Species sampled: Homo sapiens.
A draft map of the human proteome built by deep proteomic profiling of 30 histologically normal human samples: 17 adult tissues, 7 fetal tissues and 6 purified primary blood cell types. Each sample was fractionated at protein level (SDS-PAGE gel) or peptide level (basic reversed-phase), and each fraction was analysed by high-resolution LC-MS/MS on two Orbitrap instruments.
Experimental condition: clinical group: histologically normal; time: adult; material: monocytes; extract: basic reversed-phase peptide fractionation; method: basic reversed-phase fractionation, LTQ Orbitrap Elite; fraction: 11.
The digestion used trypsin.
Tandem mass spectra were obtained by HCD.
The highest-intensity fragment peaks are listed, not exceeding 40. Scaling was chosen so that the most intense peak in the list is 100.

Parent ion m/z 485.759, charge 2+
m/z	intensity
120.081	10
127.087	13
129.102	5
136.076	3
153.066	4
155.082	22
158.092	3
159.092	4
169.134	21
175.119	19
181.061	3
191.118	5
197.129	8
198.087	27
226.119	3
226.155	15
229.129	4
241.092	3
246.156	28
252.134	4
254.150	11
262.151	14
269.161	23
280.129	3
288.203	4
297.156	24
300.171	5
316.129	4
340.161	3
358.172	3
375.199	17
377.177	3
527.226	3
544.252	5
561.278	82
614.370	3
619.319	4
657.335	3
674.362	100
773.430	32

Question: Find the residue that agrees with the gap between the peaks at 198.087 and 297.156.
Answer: The peaks are 99.069 apart, matching valine (V) with residue mass 99.068.

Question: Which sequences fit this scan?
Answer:
1. [+43.0058]-GPVLWEAR [very strong]

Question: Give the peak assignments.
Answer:
158.092 y1-NH3
159.092 imm(W)
169.134 int PV-CO
175.119 y1
197.129 int PV
198.087 b2
229.129 y2-NH3
246.156 y2
269.161 a3
297.156 b3
300.171 int LW
316.129 int WE
358.172 y3-NH3
375.199 y3
544.252 y4-NH3
561.278 y4
657.335 y5-NH3
674.362 y5
773.430 y6

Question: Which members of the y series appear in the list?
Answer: y1, y2, y3, y4, y5 and y6.

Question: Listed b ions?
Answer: b2 and b3.